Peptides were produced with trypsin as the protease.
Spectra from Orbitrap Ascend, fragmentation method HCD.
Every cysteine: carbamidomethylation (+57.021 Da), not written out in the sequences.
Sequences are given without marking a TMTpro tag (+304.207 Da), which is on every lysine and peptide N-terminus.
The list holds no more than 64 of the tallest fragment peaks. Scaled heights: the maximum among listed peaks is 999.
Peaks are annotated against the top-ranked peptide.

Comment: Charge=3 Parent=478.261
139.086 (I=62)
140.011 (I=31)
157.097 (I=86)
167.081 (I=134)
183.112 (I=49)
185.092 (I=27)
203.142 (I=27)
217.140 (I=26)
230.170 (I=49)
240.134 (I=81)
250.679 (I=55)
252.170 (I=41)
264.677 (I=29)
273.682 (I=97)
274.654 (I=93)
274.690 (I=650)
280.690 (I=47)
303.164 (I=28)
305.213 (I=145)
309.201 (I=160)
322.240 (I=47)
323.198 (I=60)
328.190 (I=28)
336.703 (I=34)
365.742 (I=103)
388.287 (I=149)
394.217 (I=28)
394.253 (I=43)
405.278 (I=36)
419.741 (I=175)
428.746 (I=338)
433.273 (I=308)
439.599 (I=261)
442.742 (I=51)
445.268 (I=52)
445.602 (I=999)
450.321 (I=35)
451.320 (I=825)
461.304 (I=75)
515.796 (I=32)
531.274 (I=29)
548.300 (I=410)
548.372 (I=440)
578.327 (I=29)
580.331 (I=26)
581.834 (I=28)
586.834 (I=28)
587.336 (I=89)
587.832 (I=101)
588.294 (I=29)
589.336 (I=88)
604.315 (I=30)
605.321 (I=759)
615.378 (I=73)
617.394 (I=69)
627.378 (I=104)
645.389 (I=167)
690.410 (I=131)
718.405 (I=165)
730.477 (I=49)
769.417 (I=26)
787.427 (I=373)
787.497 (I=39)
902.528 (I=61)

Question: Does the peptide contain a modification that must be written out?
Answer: Yes, it has phosphorylation on S5.

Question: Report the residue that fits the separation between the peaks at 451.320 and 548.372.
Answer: Gap: 97.052 | Match: proline (P) | Residue mass: 97.053

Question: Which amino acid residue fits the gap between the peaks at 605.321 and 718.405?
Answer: Subtraction gives 113.084, which matches the residue mass of leucine or isoleucine (L/I) (113.084).

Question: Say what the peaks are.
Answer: 451.320 y1 | 548.372 y2 | 274.690 y2++ | 433.273 b1 | 548.300 b2 | 605.321 b3 | 718.405 b4 | 617.394 y3-H3PO4 | 309.201 y3-H3PO4++ | 730.477 y4-H3PO4 | 365.742 y4-H3PO4++ | 787.497 y5-H3PO4 | 394.253 y5-H3PO4++ | 902.528 y6-H3PO4 | 531.274 b2-NH3 | 588.294 b3-NH3 | 787.427 b5-H3PO4 | 405.278 a1 | 690.410 a4 | 445.602 prec-H3PO4+++ | 305.213 tag ion

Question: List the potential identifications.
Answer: QDGLS[Phospho]PK (prob. 99%)

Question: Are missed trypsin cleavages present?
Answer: The peptide contains none.

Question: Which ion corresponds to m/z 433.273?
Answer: m/z 433.273 = b1; the first residue (Q), charge 1+.

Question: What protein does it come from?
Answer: SH3 and PX domain-containing protein 2B (SH3PXD2B, A1X283), residues 716 to 722.